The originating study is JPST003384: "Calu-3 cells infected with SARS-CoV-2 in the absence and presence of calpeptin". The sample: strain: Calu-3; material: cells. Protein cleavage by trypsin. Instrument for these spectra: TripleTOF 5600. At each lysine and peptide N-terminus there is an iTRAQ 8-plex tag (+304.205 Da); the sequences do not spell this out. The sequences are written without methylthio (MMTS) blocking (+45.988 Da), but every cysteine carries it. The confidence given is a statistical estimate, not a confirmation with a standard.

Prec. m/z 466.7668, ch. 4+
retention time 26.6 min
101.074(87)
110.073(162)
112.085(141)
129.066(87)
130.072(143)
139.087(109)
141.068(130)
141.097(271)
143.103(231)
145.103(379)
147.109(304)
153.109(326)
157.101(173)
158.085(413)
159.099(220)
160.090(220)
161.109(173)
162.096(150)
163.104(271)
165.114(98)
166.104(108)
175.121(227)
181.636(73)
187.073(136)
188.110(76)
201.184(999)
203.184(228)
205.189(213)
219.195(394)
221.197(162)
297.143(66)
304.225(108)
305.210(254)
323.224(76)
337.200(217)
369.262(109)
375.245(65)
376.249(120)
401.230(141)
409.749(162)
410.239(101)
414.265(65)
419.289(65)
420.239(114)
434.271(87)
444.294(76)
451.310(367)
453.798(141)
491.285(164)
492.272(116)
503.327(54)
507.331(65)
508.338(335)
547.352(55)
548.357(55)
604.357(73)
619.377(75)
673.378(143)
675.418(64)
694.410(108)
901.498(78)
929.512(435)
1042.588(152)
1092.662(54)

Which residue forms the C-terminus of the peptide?
That is lysine (K).

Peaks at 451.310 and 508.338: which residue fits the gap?
The gap equals 57.028 and corresponds to glycine (G), which has a residue mass of 57.021.

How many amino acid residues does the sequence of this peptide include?
A total of 11 residues.

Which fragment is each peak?
y1 +K	451.310
y2 +G	508.338
y4 +GE	694.410
b3 2+ +RPD	337.200
b4 2+ +Q	401.230
b5 +Q	929.512
b6 +L	1042.588
y3-H2O	619.377
immonium R-NH3	112.085

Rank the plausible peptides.
RPDQQLQGEGK (very high)

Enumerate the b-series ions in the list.
b3, b4, b5 and b6.

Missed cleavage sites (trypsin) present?
It has none.

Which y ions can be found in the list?
y1, y2 and y4.